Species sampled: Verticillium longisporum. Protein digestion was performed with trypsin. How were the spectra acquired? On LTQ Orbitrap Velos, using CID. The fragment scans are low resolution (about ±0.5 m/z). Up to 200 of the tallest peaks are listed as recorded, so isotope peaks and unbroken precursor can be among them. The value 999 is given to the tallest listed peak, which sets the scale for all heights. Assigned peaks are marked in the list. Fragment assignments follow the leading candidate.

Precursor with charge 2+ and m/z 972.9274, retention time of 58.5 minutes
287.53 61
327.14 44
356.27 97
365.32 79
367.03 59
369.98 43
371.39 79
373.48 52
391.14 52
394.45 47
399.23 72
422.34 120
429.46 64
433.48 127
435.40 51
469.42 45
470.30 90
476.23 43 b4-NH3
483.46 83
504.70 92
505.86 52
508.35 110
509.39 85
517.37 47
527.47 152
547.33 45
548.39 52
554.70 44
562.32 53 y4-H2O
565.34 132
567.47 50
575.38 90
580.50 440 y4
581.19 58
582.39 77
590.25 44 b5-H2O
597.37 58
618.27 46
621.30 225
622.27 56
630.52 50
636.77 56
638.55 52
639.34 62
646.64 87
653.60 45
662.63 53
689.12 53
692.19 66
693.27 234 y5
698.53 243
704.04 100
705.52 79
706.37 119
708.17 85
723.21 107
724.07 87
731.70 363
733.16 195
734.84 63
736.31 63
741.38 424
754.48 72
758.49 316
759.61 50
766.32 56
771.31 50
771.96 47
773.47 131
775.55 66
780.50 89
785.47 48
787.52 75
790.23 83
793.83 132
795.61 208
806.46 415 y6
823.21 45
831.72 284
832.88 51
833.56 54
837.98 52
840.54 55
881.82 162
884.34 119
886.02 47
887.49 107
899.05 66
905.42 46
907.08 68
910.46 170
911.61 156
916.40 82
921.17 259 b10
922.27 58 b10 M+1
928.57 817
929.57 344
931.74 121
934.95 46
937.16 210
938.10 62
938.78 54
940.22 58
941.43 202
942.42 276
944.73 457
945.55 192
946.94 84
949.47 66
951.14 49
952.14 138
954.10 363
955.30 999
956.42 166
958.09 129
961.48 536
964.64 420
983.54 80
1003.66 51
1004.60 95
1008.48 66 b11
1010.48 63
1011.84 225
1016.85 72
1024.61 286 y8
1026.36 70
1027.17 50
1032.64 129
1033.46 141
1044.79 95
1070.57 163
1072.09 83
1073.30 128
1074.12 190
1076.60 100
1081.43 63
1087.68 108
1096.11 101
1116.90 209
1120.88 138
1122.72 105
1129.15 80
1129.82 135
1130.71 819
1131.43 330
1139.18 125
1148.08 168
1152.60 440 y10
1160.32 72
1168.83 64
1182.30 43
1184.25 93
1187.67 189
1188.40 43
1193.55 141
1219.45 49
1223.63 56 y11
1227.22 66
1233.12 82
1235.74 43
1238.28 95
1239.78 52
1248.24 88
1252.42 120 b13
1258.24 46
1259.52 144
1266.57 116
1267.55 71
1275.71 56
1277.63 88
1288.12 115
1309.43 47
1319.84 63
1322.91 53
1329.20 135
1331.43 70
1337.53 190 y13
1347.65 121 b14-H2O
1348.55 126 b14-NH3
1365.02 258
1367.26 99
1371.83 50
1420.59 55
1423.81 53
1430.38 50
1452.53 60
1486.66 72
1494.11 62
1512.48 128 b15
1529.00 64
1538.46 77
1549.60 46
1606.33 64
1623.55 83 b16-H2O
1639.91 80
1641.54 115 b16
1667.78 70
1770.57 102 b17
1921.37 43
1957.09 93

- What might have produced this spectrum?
  [-17.0265]-QM[+15.9949]SFDGGAGASMIIFEER [99%]

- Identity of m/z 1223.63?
  m/z 1223.63 corresponds to y11, i.e. the last 11 residues (AGASMIIFEER), charge 1+.